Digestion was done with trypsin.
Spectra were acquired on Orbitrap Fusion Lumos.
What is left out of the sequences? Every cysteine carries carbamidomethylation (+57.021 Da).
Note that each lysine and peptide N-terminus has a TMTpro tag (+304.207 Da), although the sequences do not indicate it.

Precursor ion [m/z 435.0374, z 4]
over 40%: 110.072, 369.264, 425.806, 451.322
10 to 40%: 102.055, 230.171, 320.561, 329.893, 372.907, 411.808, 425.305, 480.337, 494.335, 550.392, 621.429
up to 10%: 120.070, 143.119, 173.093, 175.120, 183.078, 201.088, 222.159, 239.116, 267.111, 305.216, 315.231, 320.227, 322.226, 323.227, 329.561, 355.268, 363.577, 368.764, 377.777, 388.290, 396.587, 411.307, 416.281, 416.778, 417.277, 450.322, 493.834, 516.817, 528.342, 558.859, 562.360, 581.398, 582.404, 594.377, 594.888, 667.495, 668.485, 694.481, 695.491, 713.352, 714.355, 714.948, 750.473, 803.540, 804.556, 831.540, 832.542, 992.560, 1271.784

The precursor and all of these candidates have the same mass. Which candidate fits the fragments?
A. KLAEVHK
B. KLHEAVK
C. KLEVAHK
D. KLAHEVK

The answer is B.

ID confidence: very strong
Peak identities:
m/z 102.06: E immonium
m/z 110.07: H immonium
m/z 173.09: internal EA-28
m/z 183.08: internal EA-18
m/z 201.09: internal EA
m/z 239.12: internal HE-28
m/z 267.11: internal HE
m/z 305.22: cleaved tag
m/z 329.89: b3^3
m/z 369.26: b1^2
m/z 372.91: b4^3
m/z 396.59: b5^3
m/z 425.81: b2^2
m/z 451.32: y1
m/z 494.34: b3^2
m/z 550.39: y2
m/z 558.86: b4^2
m/z 594.38: b5^2
m/z 621.43: y3
m/z 750.47: y4